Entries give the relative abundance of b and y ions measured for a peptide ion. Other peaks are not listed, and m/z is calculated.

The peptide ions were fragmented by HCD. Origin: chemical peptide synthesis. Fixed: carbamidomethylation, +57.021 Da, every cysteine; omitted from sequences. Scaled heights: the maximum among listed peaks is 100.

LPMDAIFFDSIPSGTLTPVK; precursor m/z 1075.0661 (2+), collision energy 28
147.11 6 y1+
211.14 7 b2+
342.18 4 b3+
343.23 32 y3+
444.28 10 y4+
457.21 14 b4+
528.25 56 b5+
557.37 3 y5+
641.33 45 b6+
658.41 3 y6+
715.43 4 y7+
788.40 19 b7+
899.52 100 y9+
935.47 8 b8+
1012.60 11 y10+
1018.52 12 y19++
1050.50 12 b9+
1099.64 25 y11+
1137.53 10 b10+
1214.66 35 y12+
1250.61 14 b11+
1361.73 49 y13+
1508.80 73 y14+
1621.88 17 y15+
1692.92 6 y16+
1807.95 4 y17+
1938.99 3 y18+

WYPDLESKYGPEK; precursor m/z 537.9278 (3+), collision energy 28
147.11 3 y1+
276.16 1 y2+
297.15 1 y5++
350.15 6 b2+
361.20 1 y6++
373.21 1 y3+
404.71 4 y7++
430.23 3 y4+
469.23 1 y8++
525.78 8 y9++
583.29 4 y10++
593.29 5 y5+
631.82 100 y11++
675.31 1 b5+
713.35 14 y12++
721.39 1 y6+
733.34 1 b12++
804.36 1 b6+
808.42 5 y7+
937.46 3 y8+
1019.48 1 b8+
1050.55 3 y9+
1165.57 3 y10+

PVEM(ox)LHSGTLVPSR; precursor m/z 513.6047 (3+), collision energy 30
175.12 38 y1+
197.13 55 b2+
359.20 97 y3+
362.18 27 b6++
405.69 26 b7++
458.27 32 y4+
477.26 18 y9++
484.73 24 b9++
541.27 18 b10++
571.36 29 y5+
586.29 14 b5+
607.32 16 y11++
639.33 15 b12++
671.84 100 y12++
721.38 75 y13++
729.43 44 y7+
816.46 67 y8+

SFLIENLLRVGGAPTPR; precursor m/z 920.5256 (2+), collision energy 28
175.12 26 y1+
235.11 27 b2+
272.17 29 y2+
348.19 31 b3+
461.28 12 b4+
470.27 19 y4+
590.32 13 b5+
625.87 100 y12++
655.35 29 y7+
754.42 26 y8+
1086.63 24 b9+
1370.78 25 b13+
1568.88 20 b15+

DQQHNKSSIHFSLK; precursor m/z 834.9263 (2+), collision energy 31
147.11 36 y1+
244.09 50 b2+
260.20 18 y2+
347.23 90 y3+
372.15 19 b3+
494.30 71 y4+
509.21 51 b4+
588.28 31 b10++
623.25 43 b5+
631.36 65 y5+
649.35 78 y11++
661.82 56 b11++
705.33 100 b12++
713.38 31 y12++
751.35 34 b6+
761.87 54 b13++
777.41 65 y13++
831.47 32 y7+
918.50 70 y8+
925.41 14 b8+
1038.50 35 b9+
1046.60 33 y9+
1160.64 76 y10+
1175.56 44 b10+
1297.70 55 y11+
1322.62 29 b11+

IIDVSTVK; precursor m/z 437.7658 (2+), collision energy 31
147.11 32 y1+
227.18 15 b2+
246.18 23 y2+
342.20 6 b3+
347.23 13 y3+
434.26 26 y4+
441.27 1 b4+
533.33 22 y5+
629.35 2 b6+
648.36 100 y6+
761.44 42 y7+

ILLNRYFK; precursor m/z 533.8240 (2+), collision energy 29
147.11 16 y1+
227.18 32 b2+
294.18 6 y2+
340.26 1 b3+
420.74 20 y6++
477.28 38 y7++
610.40 4 b5+
613.35 4 y4+
727.39 24 y5+
773.47 10 b6+
840.47 100 y6+
920.54 15 b7+
953.56 32 y7+

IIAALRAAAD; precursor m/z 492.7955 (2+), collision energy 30
134.04 3 y1+
205.08 3 y2+
227.18 22 b2+
276.12 1 y3+
298.21 5 b3+
344.19 1 y7++
347.16 1 y4+
355.24 1 b7++
369.25 1 b4+
379.71 1 y8++
390.76 1 b8++
436.25 1 y9++
503.26 3 y5+
616.34 7 y6+
638.43 1 b6+
687.38 14 y7+
709.47 1 b7+
758.42 100 y8+
780.51 3 b8+
851.55 1 b9+
871.50 9 y9+

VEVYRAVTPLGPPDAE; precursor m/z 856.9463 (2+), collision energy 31
148.06 2 y1+
219.10 2 y2+
229.12 10 b2+
328.19 3 b3+
334.12 1 y3+
431.18 16 y4+
459.76 1 b8++
491.25 1 b4+
508.28 1 b9++
528.23 100 y5+
585.25 39 y6+
593.33 4 b11++
641.86 4 b12++
647.35 7 b5+
690.39 5 b13++
698.34 3 y7+
718.39 6 b6+
783.42 2 b15++
795.39 45 y8+
817.46 30 b7+
896.44 18 y9+
918.50 56 b8+
1015.56 1 b9+
1066.54 1 y11+
1128.64 37 b10+
1185.66 62 b11+
1222.64 2 y12+
1282.72 2 b12+
1385.71 3 y13+
1484.77 1 y14+
1494.80 1 b14+